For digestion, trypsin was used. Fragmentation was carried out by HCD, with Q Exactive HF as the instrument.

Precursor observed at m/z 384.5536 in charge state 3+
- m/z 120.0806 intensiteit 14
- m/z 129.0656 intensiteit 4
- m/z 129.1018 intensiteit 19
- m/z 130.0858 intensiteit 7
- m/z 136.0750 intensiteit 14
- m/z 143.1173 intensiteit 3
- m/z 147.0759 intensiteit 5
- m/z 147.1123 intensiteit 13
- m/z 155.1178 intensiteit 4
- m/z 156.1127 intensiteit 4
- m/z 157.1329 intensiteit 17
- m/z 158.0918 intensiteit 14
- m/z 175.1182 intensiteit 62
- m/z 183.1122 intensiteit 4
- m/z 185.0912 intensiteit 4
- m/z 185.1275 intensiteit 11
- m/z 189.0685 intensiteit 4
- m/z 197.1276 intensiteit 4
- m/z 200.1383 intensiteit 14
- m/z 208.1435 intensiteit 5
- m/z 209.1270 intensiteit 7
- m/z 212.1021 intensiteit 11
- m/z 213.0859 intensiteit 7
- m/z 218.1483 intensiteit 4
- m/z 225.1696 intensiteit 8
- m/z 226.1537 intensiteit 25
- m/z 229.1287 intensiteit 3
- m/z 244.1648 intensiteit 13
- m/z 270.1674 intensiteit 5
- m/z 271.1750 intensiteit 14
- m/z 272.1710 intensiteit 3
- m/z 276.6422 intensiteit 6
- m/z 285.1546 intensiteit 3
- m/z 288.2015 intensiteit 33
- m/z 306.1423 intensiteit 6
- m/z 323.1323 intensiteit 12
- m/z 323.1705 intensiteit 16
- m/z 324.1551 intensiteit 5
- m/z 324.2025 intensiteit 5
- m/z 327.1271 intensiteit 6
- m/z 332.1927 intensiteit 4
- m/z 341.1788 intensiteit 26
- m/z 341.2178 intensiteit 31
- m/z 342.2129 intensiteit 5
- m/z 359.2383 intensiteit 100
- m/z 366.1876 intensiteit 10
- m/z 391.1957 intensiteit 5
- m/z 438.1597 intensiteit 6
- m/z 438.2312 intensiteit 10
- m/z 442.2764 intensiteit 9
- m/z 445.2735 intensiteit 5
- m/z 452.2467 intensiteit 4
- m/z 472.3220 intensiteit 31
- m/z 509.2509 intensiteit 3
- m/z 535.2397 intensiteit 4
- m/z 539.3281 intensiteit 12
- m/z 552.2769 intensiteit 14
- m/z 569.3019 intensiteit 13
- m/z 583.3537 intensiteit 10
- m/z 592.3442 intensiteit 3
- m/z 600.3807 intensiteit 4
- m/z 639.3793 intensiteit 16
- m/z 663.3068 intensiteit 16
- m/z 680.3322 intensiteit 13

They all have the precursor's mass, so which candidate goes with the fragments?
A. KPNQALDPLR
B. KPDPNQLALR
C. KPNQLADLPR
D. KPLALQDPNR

KPDPNQLALR, choice B.

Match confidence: secure, 99%
Assigned peaks:
y3	359.24
y1	175.12
y2	288.20
y4	472.32
b3	341.18
b2	226.15
internal LA-CO	157.13
b3-H2O	323.17
b6-NH3	663.31
b5	552.28
y1-NH3	158.09
y2-NH3	271.18
b6	680.33
internal PN	212.10
internal LA	185.13
b4	438.23
y5-NH3	583.35
b2-NH3	209.13
internal PD	213.09
b5++	276.64
internal DPN	327.13
b2-H2O	208.14
b3-NH3	324.16
y3-NH3	342.21
y5	600.38
internal PD-CO	185.09